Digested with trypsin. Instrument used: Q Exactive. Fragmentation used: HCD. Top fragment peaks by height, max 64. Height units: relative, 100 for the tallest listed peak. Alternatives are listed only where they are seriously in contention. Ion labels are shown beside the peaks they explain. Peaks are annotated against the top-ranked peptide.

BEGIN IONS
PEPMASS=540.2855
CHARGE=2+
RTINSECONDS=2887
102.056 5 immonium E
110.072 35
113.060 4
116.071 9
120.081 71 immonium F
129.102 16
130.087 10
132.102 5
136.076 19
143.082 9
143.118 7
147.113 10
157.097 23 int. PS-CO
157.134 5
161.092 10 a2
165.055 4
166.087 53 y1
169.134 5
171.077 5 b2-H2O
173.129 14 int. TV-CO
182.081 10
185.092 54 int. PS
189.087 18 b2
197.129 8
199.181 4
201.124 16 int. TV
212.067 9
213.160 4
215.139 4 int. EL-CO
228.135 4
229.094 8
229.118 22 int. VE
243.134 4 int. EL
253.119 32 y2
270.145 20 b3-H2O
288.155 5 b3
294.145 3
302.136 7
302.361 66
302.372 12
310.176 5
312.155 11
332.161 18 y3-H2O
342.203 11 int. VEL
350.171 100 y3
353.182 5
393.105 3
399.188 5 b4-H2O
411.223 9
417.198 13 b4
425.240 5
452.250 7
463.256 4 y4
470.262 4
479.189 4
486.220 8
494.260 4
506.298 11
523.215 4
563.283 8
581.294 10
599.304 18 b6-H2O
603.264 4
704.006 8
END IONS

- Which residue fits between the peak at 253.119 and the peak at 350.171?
  The spacing comes out at 97.052. That corresponds to proline (P), residue mass 97.053.

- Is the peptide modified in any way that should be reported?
  The answer is no.

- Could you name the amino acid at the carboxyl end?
  Phenylalanine, F.

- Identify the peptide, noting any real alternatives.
  STVELSIPSF (near certain, 99%)